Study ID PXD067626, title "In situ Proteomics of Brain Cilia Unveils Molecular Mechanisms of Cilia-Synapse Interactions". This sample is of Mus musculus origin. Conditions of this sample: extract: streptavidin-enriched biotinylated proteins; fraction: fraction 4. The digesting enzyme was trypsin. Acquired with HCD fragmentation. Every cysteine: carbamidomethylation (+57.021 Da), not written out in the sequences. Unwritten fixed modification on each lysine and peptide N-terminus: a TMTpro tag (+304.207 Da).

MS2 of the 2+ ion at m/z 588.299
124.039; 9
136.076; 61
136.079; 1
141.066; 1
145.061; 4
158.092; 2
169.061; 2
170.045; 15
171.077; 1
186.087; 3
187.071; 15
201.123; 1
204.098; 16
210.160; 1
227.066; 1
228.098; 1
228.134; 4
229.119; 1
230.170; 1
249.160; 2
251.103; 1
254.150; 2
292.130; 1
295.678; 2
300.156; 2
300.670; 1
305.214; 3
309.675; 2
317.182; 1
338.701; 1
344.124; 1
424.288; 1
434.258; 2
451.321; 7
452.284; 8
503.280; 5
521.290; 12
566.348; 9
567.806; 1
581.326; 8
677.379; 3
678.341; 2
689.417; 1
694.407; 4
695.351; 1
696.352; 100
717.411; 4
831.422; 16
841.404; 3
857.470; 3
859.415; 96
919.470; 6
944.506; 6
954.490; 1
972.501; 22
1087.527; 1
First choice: FEDYLNA
Match probability: 95%
Modified residues: only the fixed ones | Calculated monoisotopic mass: 1174.5831 Da | Share of listed intensity explained: 76% | Bonds covered: 5 of 6 | Protein match: Septin-7 (Septin7, O55131) | Residues: 137-143 | Peptide ends: one end was not made by the enzyme | Stretches of unproven order: N6-A7
Explained peaks:
124.039; 9 [?]
136.076; 61 [Imm-Y]
136.079; 1 [?]
141.066; 1 [?]
145.061; 4 [?]
158.092; 2 [?]
169.061; 2 [?]
170.045; 15 [?]
171.077; 1 [?]
186.087; 3 [y2-H2O]
187.071; 15 [y2-NH3]
201.123; 1 [?]
204.098; 16 [y2]
210.160; 1 [?]
227.066; 1 [?]
228.098; 1 [?]
228.134; 4 [int. LN]
229.119; 1 [?]
230.170; 1 [?]
249.160; 2 [?]
251.103; 1 [?]
254.150; 2 [?]
292.130; 1 [?]
295.678; 2 [?]
300.156; 2 [y3-NH3]
300.670; 1 [?]
305.214; 3 [intact tag]
309.675; 2 [?]
317.182; 1 [y3]
338.701; 1 [?]
344.124; 1 [?]
424.288; 1 [a1]
434.258; 2 [?]
451.321; 7 [?]
452.284; 8 [b1]
503.280; 5 [?]
521.290; 12 [?]
566.348; 9 [?]
567.806; 1 [?]
581.326; 8 [b2]
677.379; 3 [?]
678.341; 2 [b3-H2O]
689.417; 1 [?]
694.407; 4 [?]
695.351; 1 [?]
696.352; 100 [b3]
717.411; 4 [?]
831.422; 16 [a4]
841.404; 3 [b4-H2O]
857.470; 3 [?]
859.415; 96 [b4]
919.470; 6 [?]
944.506; 6 [a5]
954.490; 1 [b5-H2O]
972.501; 22 [b5]
1087.527; 1 [?]